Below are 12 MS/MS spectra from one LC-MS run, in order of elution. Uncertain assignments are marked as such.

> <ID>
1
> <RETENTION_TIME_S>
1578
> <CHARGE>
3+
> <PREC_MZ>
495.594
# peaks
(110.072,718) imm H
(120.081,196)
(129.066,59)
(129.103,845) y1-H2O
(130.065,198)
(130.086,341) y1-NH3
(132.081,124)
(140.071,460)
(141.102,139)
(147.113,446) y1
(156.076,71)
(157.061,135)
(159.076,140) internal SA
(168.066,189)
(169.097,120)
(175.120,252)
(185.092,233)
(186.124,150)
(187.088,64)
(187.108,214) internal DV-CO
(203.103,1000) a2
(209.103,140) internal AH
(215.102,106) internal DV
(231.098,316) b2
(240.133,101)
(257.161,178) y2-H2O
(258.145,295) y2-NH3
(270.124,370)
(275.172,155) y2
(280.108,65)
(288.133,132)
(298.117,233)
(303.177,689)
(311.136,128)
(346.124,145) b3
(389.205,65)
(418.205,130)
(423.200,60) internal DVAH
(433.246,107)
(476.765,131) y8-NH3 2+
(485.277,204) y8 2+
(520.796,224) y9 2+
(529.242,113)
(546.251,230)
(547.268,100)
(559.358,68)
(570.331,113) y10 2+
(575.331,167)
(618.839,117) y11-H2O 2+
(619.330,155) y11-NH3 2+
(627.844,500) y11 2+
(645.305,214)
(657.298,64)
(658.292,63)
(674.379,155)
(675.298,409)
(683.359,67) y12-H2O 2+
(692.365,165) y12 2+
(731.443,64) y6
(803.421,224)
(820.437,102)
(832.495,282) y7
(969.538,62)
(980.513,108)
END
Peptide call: TEDVAHTK(cam)SALQK
Posterior probability: 70%

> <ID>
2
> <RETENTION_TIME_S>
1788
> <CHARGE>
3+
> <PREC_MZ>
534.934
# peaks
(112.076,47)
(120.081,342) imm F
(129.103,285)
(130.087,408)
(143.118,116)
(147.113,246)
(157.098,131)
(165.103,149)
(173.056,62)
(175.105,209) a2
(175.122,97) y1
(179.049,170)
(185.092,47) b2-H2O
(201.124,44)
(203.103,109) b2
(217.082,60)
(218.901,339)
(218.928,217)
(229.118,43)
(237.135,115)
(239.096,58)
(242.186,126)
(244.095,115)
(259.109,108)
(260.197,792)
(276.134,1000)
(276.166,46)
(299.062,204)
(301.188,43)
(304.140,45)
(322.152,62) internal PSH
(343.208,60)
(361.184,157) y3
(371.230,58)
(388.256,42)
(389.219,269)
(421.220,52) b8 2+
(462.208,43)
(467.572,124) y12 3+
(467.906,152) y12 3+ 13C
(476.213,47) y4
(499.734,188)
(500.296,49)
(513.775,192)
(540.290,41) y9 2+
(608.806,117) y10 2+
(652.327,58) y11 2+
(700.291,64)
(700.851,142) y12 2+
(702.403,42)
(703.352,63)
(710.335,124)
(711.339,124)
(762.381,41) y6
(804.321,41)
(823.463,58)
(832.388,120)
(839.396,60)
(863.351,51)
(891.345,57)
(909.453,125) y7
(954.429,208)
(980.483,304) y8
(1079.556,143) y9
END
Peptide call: TTPSHVAFTK(cam)DGER
Posterior probability: 75%

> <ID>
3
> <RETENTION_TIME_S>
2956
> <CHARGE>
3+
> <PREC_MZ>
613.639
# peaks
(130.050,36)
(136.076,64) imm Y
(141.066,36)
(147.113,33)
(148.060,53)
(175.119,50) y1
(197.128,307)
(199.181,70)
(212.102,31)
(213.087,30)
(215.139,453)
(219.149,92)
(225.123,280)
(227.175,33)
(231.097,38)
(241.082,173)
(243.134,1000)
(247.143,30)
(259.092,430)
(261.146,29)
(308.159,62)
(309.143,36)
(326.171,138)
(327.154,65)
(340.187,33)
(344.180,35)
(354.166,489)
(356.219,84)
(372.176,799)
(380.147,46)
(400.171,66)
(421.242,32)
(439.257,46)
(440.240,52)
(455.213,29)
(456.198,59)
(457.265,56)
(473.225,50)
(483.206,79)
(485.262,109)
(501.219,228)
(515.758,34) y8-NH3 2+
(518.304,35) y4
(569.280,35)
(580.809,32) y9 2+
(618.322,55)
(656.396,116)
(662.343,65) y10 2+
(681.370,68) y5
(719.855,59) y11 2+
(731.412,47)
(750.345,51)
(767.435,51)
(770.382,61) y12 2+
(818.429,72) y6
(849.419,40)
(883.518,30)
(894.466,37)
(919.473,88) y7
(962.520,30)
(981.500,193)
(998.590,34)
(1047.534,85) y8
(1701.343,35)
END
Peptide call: ADLTDYIQTHYK(cam)ASR
Posterior probability: 40%

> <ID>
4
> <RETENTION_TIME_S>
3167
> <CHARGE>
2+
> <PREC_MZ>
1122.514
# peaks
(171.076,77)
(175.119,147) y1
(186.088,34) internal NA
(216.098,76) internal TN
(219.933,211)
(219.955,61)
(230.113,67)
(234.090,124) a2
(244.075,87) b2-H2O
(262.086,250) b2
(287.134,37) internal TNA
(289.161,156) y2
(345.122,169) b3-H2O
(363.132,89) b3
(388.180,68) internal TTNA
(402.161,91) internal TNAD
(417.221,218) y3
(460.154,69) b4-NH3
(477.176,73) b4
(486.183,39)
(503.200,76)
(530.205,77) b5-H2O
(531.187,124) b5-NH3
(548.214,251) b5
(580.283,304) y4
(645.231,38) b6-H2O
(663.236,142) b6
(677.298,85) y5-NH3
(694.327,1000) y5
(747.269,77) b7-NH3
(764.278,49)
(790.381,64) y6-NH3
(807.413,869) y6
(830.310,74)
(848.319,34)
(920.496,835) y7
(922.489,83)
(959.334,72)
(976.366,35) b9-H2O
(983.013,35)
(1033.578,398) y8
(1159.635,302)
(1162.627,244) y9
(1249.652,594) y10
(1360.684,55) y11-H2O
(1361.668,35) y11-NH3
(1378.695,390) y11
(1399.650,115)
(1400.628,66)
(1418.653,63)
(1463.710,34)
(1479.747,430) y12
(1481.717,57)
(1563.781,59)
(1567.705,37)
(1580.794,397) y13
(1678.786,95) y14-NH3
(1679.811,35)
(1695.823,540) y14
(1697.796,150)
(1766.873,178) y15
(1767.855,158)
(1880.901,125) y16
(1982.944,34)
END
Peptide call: C(cam)TTNADTTESEIIINYQNR selected as M+1
Posterior probability: 99%
Mods: carbamidomethylation on C1 | Formula: C91H147N27O37S | Theoretical neutral mass: 2242.0172 Da

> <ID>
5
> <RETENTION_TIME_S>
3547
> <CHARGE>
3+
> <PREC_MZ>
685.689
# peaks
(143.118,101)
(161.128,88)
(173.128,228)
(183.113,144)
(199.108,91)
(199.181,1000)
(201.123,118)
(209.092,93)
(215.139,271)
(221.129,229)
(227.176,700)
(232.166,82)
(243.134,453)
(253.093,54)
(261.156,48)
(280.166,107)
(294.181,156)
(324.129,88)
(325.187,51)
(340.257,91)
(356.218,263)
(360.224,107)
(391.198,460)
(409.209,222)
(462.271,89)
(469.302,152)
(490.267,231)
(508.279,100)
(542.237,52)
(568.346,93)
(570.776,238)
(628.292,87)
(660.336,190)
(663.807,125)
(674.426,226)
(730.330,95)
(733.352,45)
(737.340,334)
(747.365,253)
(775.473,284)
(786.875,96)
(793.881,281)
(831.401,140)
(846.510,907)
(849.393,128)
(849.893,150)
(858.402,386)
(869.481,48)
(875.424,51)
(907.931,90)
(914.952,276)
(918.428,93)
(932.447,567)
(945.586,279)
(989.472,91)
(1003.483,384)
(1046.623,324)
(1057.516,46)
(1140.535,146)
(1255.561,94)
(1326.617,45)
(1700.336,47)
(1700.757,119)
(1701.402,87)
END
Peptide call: no peptide assigned

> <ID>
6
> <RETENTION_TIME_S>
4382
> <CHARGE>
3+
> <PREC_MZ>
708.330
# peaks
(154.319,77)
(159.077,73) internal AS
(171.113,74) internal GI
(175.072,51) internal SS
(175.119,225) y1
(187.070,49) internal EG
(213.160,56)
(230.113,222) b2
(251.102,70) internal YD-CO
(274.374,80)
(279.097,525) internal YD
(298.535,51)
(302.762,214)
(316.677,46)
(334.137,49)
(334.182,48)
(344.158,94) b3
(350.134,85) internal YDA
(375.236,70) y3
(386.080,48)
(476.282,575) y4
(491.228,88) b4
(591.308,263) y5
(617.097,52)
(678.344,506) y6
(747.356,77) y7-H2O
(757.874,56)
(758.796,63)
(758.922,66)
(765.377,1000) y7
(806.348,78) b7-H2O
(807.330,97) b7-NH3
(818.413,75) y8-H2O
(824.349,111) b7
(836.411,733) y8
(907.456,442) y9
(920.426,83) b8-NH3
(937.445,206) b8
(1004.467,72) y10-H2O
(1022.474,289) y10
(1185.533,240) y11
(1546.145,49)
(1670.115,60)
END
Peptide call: TQNFFEGIYDAASSDTSLR selected as M+1
Posterior probability: 99%
Mods: none | Formula: C92H136N24O34 | Theoretical neutral mass: 2120.9651 Da | Source protein: Protein Obscurin (Obsc, A8DYP0)

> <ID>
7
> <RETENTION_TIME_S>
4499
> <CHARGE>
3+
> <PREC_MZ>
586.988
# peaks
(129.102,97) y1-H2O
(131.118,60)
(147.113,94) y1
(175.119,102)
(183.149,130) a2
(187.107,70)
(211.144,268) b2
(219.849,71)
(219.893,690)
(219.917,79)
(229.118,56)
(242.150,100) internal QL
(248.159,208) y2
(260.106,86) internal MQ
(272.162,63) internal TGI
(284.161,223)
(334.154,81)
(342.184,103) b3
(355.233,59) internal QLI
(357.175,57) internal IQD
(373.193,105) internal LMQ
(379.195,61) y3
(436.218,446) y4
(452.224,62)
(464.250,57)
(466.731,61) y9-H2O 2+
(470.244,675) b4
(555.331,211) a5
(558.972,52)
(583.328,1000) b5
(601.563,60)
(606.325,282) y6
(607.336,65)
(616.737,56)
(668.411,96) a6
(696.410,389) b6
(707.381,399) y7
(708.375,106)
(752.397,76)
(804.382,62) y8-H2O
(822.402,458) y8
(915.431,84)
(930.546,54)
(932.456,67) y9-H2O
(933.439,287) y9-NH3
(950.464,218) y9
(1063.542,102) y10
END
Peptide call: PLMQLIIQDTGIGMTK
Posterior probability: 99%
Mods: none | Formula: C77H135N19O23S2 | Theoretical neutral mass: 1757.9420 Da | Source protein: Heat shock protein 75 kDa, mitochondrial (Trap1, A1Z6L9)

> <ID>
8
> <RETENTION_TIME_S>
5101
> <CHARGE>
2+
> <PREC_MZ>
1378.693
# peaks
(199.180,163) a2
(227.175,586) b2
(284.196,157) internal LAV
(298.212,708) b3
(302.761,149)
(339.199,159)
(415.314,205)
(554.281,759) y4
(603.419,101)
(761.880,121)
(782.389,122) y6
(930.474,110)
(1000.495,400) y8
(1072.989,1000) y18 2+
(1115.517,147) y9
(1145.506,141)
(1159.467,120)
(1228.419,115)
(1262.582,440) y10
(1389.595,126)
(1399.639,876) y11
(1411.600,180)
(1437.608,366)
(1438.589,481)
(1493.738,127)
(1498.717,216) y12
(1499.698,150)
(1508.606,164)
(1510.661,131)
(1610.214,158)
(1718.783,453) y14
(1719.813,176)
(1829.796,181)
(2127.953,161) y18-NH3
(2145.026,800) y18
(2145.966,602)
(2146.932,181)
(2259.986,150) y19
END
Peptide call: ILAVVDPNNTGYVHFDAFLDFMTR selected as M+1
Posterior probability: 90%
Mods: none | Formula: C127H187N31O36S | Theoretical neutral mass: 2754.3476 Da | Source protein: Alpha-actinin, sarcomeric (Actn, P18091)

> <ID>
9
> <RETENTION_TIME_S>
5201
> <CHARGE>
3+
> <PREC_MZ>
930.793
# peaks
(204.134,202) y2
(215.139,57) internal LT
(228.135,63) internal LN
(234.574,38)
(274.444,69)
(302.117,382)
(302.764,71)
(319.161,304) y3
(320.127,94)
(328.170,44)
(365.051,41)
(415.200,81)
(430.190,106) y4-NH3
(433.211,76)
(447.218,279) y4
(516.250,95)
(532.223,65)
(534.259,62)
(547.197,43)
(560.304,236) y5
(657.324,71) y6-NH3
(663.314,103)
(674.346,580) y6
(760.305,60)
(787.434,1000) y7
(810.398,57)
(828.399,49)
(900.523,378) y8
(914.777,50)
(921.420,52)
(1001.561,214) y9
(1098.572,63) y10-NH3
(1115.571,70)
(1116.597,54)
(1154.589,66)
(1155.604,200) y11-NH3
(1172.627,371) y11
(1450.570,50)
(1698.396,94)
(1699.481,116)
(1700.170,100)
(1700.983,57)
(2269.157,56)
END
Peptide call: TSM(ox)LTFFNQTSDDLGNTILNLQDGK selected as M+1
Posterior probability: 80%
Runners-up: TSM(ox)LTFFN(deam)QTSDDLGNTILNLQDGK, probability 5%
A deamidated peptide is hard to tell from a heavier isotope of the unmodified one.
Source protein: Ryanodine receptor (RyR, Q24498)

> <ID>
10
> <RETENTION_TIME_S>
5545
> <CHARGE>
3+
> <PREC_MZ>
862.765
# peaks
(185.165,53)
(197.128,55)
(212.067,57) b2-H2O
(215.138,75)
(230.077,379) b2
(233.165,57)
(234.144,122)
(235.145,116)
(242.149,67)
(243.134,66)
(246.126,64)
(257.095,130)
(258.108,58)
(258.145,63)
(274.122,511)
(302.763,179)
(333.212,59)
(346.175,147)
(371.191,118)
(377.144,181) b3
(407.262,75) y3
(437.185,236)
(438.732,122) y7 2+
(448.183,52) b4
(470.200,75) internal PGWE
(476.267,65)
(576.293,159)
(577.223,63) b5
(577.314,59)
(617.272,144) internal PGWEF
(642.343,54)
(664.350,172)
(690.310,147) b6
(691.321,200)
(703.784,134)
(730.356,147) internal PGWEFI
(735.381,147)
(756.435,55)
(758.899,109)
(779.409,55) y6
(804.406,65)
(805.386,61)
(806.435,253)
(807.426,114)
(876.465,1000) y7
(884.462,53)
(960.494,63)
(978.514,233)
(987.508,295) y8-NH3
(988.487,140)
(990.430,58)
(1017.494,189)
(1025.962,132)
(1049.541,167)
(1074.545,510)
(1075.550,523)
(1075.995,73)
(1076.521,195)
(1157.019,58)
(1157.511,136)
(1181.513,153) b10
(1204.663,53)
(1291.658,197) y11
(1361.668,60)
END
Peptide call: DNFAELESQFISSLQPGWEFIK selected as M+1
Posterior probability: 90%
Mods: none | Formula: C120H173N27O37 | Theoretical neutral mass: 2584.2486 Da

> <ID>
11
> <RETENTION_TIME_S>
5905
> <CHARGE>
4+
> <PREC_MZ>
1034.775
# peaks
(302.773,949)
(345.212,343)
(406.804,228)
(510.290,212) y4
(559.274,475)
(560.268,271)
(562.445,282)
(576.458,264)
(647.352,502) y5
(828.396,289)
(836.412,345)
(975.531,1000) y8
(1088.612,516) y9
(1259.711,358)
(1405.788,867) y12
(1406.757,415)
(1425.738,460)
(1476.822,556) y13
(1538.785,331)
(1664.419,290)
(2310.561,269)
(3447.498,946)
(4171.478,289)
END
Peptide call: VLSEM(ox)LDC(cam)KPFFFGDEPTTLDVVAFAVLSQLHYLSK selected as M+3
Posterior probability: 55%

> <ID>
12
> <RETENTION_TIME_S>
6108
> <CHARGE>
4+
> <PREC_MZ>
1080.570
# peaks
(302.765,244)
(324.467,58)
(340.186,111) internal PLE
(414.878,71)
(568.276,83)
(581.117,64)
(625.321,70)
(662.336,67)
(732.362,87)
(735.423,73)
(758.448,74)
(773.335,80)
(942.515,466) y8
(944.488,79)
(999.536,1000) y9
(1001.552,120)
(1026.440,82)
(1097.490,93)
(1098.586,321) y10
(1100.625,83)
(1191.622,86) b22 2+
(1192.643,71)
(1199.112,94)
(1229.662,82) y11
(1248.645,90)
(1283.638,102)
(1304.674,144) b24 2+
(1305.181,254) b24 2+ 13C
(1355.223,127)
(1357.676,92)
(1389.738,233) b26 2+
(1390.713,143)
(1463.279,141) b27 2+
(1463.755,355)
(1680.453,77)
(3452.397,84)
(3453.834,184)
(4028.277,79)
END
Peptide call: LVPLEQTIKGFSAILAGDYDHLPEVAFYMVGPIEEVVEK selected as M+2
Posterior probability: 60%

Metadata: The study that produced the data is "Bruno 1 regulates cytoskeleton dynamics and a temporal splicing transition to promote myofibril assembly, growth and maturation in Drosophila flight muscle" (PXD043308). The sample derives from Drosophila melanogaster. The study examines how the CELF family RNA-binding protein Bruno 1 (Bru1) controls myofibril assembly, growth and maturation and a developmental splicing transition in Drosophila indirect flight muscle. Whole-proteome label-free mass spectrometry compared control (w1118) and bru1 mutant (bru1M2) flight muscle at 72 h after puparium formation and in 1-day adults, with 4 biological replicates per genotype, alongside mRNA-Seq. Sample details: material: flight muscle. Proteolysis: trypsin. The instrument was Q Exactive HF, and the fragmentation method was HCD.